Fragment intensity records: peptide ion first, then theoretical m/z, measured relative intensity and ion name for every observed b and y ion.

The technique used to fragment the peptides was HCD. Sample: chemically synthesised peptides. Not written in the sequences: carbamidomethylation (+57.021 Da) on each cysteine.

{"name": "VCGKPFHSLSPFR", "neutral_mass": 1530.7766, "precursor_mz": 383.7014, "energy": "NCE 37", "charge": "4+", "MZ": [175.119, 210.124, 260.106, 276.139, 322.187, 404.206, 419.240, 422.227, 457.221, 506.272, 544.288, 619.356, 706.388, 843.447], "ab": [84, 29, 14, 3, 61, 4, 100, 10, 4, 56, 4, 21, 47, 13], "assignment": ["y1", "y3(2+)", "b2", "b7(3+)", "y2", "b11(3+)", "y3", "y7(2+)", "b8(2+)", "y4", "y9(2+)", "y5", "y6", "y7"]}

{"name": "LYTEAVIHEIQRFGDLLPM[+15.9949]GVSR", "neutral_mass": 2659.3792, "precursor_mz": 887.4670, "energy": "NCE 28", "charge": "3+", "MZ": [175.119, 277.155, 378.202, 507.245, 578.282, 662.329, 677.350, 727.394, 746.390, 775.413, 790.435, 802.932, 829.438, 867.454, 886.952, 927.493, 935.983, 943.494, 992.525, 1000.036, 1042.059, 1056.536, 1077.578, 1142.099, 1169.620, 1192.623], "ab": [8, 39, 17, 9, 16, 36, 23, 18, 18, 27, 15, 13, 29, 51, 66, 16, 100, 19, 92, 37, 44, 13, 50, 21, 11, 72], "assignment": ["y1", "b2", "b3", "b4", "b5", "y6", "b6", "b12(2+)", "y13(2+)", "y7", "b7", "y14(2+)", "b14(2+)", "y15(2+)", "b15(2+)", "b8", "y16(2+)", "b16(2+)", "y17(2+)", "b17(2+)", "y18(2+)", "b9", "y19(2+)", "y20(2+)", "b10", "y21(2+)"]}

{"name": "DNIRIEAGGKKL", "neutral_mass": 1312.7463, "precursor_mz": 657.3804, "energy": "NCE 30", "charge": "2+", "MZ": [230.077, 260.197, 388.292, 499.262, 527.786, 573.372, 591.833, 599.867, 741.389, 812.426, 869.448, 926.469, 1054.564], "ab": [3, 41, 3, 2, 2, 4, 100, 16, 10, 7, 11, 23, 57], "assignment": ["b2", "y2", "y3", "b4", "b10(2+)", "y6", "b11(2+)", "y11(2+)", "b6", "b7", "b8", "b9", "b10"]}

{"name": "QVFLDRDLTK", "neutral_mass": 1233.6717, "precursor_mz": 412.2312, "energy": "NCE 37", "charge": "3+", "MZ": [147.113, 228.134, 248.160, 316.690, 361.245, 374.203, 375.203, 380.211, 430.745, 437.725, 476.271, 504.280, 544.790, 603.314, 632.373, 747.400, 759.415, 860.484, 1007.552], "ab": [100, 6, 53, 15, 18, 26, 2, 2, 40, 1, 7, 31, 2, 1, 18, 43, 3, 31, 5], "assignment": ["y1", "b2", "y2", "y5(2+)", "y3", "y6(2+)", "b3", "b6(2+)", "y7(2+)", "b7(2+)", "y4", "y8(2+)", "b9(2+)", "b5", "y5", "y6", "b6", "y7", "y8"]}

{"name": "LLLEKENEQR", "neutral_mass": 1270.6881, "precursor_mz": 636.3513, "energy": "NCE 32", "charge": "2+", "MZ": [175.119, 227.175, 303.178, 340.259, 402.204, 432.220, 466.725, 469.302, 523.267, 546.263, 579.809, 597.397, 675.306, 726.440, 803.401, 840.483, 932.443, 969.525, 1045.527, 1097.584, 1158.611], "ab": [12, 100, 37, 18, 34, 6, 22, 7, 100, 30, 57, 1, 70, 5, 86, 1, 94, 6, 96, 1, 5], "assignment": ["y1", "b2", "y2", "b3", "y6(2+)", "y3", "y7(2+)", "b4", "y8(2+)", "y4", "y9(2+)", "b5", "y5", "b6", "y6", "b7", "y7", "b8", "y8", "b9", "y9"]}

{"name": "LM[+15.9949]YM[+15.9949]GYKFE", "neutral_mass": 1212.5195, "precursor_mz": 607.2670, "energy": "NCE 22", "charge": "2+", "MZ": [148.060, 261.127, 295.129, 423.224, 424.190, 460.206, 477.207, 533.740, 550.725, 571.225, 586.287, 628.247, 643.309, 790.344, 791.310, 919.405, 953.407, 1066.474, 1100.443], "ab": [13, 44, 34, 25, 11, 3, 12, 31, 18, 13, 4, 3, 23, 17, 24, 17, 100, 8, 7], "assignment": ["y1", "b2", "y2", "y3", "b3", "b7(2+)", "y7(2+)", "b8(2+)", "y8(2+)", "b4", "y4", "b5", "y5", "y6", "b6", "b7", "y7", "b8", "y8"]}

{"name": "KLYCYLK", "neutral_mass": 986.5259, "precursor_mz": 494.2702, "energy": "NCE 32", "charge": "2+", "MZ": [147.113, 242.186, 260.197, 283.144, 373.681, 405.250, 423.260, 430.223, 565.280, 583.291, 728.344, 746.354, 841.428, 859.438], "ab": [40, 11, 15, 1, 1, 6, 20, 1, 14, 26, 16, 100, 9, 84], "assignment": ["y1", "b2", "y2", "b4(2+)", "y5(2+)", "b3", "y3", "y6(2+)", "b4", "y4", "b5", "y5", "b6", "y6"]}

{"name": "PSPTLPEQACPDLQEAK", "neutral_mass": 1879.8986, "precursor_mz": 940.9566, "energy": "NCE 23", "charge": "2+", "MZ": [147.113, 185.092, 218.150, 347.193, 383.193, 475.251, 496.277, 588.335, 693.322, 722.372, 749.864, 800.415, 848.914, 850.430, 892.430, 921.468, 960.445, 1031.483, 1081.498, 1159.541, 1293.578, 1385.637, 1498.721], "ab": [1, 1, 5, 2, 8, 1, 53, 8, 11, 2, 5, 14, 100, 5, 8, 7, 9, 7, 9, 5, 4, 72, 4], "assignment": ["y1", "b2", "y2", "y3", "b4", "y4", "b5", "y5", "y12(2+)", "b7", "y13(2+)", "y7", "y15(2+)", "b8", "y16(2+)", "b9", "y8", "y9", "b10", "y10", "b12", "y12", "y13"]}

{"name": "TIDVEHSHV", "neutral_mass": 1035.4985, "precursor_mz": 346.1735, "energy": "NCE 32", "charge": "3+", "MZ": [118.086, 215.139, 240.122, 255.145, 304.643, 342.177, 354.177, 411.691, 479.236, 608.279, 707.347, 822.374], "ab": [17, 9, 16, 100, 11, 72, 11, 21, 42, 46, 12, 18], "assignment": ["y1", "b2", "y4(2+)", "y2", "y5(2+)", "y3", "y6(2+)", "y7(2+)", "y4", "y5", "y6", "y7"]}

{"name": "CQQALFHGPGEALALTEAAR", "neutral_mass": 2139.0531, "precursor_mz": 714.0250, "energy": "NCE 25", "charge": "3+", "MZ": [175.119, 246.156, 289.096, 317.193, 417.155, 422.748, 443.205, 446.236, 471.716, 488.192, 547.283, 548.753, 599.825, 601.276, 613.275, 628.336, 648.793, 660.367, 696.865, 705.335, 731.405, 740.854, 748.345, 770.399, 797.396, 826.941, 844.489, 847.920, 862.460, 885.404, 915.526, 926.489, 942.425, 990.518, 1101.590, 1198.643, 1255.664, 1296.579], "ab": [3, 3, 51, 10, 24, 4, 4, 18, 8, 17, 60, 3, 9, 9, 28, 18, 80, 66, 28, 55, 95, 48, 4, 27, 15, 37, 35, 11, 71, 9, 23, 100, 4, 9, 3, 10, 17, 4], "assignment": ["y1", "y2", "b2", "y3", "b3", "y8(2+)", "b7(2+)", "y4", "b8(2+)", "b4", "y5", "b10(2+)", "y12(2+)", "b5", "b11(2+)", "y13(2+)", "b12(2+)", "y6", "y14(2+)", "b13(2+)", "y7", "b14(2+)", "b6", "y15(2+)", "b15(2+)", "y16(2+)", "y8", "b16(2+)", "y17(2+)", "b7", "y9", "y18(2+)", "b8", "y19(2+)", "y11", "y12", "y13", "b12"]}

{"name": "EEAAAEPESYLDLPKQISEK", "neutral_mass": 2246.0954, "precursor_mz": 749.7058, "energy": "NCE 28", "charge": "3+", "MZ": [147.113, 259.092, 276.155, 330.130, 363.187, 401.167, 415.243, 472.204, 601.246, 667.372, 710.888, 775.409, 823.935, 829.478, 888.457, 923.975, 942.562, 959.494, 995.012, 1057.589, 1170.673], "ab": [6, 13, 2, 11, 4, 4, 2, 3, 3, 2, 7, 3, 100, 11, 22, 23, 5, 14, 12, 7, 3], "assignment": ["y1", "b2", "y2", "b3", "y3", "b4", "y7(2+)", "b5", "b6", "y11(2+)", "y12(2+)", "y13(2+)", "y14(2+)", "y7", "y15(2+)", "y16(2+)", "y8", "y17(2+)", "y18(2+)", "y9", "y10"]}

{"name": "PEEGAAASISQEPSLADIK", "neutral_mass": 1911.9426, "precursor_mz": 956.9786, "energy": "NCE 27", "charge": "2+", "MZ": [147.113, 227.103, 260.197, 356.145, 375.224, 446.261, 484.204, 555.241, 626.278, 743.430, 826.394, 872.472, 1000.531, 1041.485, 1087.563, 1170.527, 1200.647, 1287.679, 1358.716, 1429.753, 1500.790], "ab": [14, 20, 33, 23, 21, 20, 18, 35, 39, 95, 17, 25, 16, 7, 100, 17, 40, 78, 64, 41, 8], "assignment": ["y1", "b2", "y2", "b3", "y3", "y4", "b5", "b6", "b7", "y7", "b9", "y8", "y9", "b11", "y10", "b12", "y11", "y12", "y13", "y14", "y15"]}

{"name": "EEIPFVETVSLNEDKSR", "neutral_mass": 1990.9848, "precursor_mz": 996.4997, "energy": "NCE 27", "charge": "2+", "MZ": [175.119, 259.092, 262.151, 372.177, 390.246, 469.229, 505.273, 616.298, 634.315, 639.320, 688.854, 715.366, 748.358, 762.389, 810.915, 844.409, 861.442, 867.457, 945.456, 948.474, 1044.525, 1047.543, 1148.591, 1277.633, 1376.702, 1523.770, 1620.823], "ab": [1, 14, 2, 5, 3, 1, 2, 1, 1, 1, 3, 4, 5, 1, 100, 2, 3, 10, 1, 16, 2, 6, 11, 19, 6, 3, 16], "assignment": ["y1", "b2", "y2", "b3", "y3", "b4", "y4", "b5", "y5", "y11(2+)", "y12(2+)", "b6", "y6", "y13(2+)", "y14(2+)", "b7", "y7", "y15(2+)", "b8", "y8", "b9", "y9", "y10", "y11", "y12", "y13", "y14"]}

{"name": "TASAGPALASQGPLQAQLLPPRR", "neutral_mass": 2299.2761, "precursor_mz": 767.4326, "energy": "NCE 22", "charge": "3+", "MZ": [173.092, 260.124, 263.166, 331.161, 388.183, 556.273, 669.357, 673.407, 737.436, 780.952, 816.471, 873.013, 957.058, 985.568, 1021.087, 1064.603], "ab": [24, 15, 12, 7, 20, 7, 13, 21, 7, 35, 58, 17, 100, 91, 28, 56], "assignment": ["b2", "b3", "y4(2+)", "b4", "b5", "b7", "b8", "y12(2+)", "y13(2+)", "y14(2+)", "y15(2+)", "y16(2+)", "y18(2+)", "y19(2+)", "y20(2+)", "y21(2+)"]}